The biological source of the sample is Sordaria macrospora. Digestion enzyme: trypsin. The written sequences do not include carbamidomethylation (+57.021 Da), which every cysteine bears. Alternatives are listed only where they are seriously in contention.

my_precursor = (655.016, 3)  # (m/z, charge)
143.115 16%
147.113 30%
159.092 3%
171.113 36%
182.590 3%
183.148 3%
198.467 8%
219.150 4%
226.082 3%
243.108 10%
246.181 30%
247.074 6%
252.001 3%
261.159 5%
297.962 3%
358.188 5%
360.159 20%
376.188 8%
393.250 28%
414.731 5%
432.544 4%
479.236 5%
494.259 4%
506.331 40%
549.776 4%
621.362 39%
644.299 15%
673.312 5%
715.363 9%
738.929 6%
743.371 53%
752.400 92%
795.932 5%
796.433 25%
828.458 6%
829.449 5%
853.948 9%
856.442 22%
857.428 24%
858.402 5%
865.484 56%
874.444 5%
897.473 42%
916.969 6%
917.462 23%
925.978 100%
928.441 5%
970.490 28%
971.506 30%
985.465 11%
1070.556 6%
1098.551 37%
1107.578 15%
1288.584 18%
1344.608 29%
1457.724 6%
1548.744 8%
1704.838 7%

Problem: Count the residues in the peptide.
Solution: 17 residues.

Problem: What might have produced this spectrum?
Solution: LGSDDRVINQLMDLFVK
How sure: 0.99

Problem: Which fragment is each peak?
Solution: a(2) (143.115), y(1) (147.113), b(2) (171.113), internal NQ (243.108), y(2) (246.181), internal MD (247.074), internal LF (261.159), internal LMD (360.159), internal DLF (376.188), y(3) (393.250), y(4) (506.331), b(10)(2+) (549.776), y(5) (621.362), b(6) (644.299), b(7) (743.371), y(6) (752.400), y(13)(2+) (795.932), a(8) (828.458), b(8) (856.442), y(7) (865.484), y(16)-NH3(2+) (916.969), b(9) (970.490), a(10) (1070.556), b(10) (1098.551), y(9) (1107.578), b(13) (1457.724)

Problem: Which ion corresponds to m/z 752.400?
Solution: m/z 752.400 is labelled y(6), which refers to the last 6 residues (MDLFVK), charge 1+.

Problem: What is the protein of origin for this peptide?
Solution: Protein HGH1 homolog (SMACR_00897, A0A8S8ZRK9), residues 132 to 148.

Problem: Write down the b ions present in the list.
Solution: b2, b6, b7, b8, b9, b10 and b13.